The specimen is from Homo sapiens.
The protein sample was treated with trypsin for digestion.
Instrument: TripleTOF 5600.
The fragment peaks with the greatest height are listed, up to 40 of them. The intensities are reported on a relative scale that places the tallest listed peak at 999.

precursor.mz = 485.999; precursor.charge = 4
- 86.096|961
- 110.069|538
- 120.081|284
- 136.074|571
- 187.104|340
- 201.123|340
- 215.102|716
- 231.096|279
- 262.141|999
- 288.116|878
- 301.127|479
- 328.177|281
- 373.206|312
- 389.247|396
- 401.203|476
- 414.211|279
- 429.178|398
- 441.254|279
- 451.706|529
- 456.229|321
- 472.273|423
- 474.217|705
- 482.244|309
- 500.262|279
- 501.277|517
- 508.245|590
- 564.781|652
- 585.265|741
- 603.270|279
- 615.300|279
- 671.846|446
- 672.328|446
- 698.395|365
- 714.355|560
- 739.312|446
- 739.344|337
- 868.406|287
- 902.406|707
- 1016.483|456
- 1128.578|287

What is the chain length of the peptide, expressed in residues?
A total of 17 residues.

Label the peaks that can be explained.
imm(L/I) = 86.096, imm(H) = 110.069, imm(Y) = 136.074, b2 = 201.123, internal VD = 215.102, internal TE = 231.096, y2 = 262.141, internal YH = 301.127, internal TEGL = 401.203, internal LYH = 414.211, y7(2+) = 451.706, y4 = 474.217, b5 = 500.262, y8(2+) = 508.245, y9(2+) = 564.781, y11(2+) = 671.846, b7 = 714.355, y6 = 739.344, y7 = 902.406, y9 = 1128.578

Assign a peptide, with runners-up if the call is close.
VTEGLVDVILYHQPDDK
Estimated probability: 99%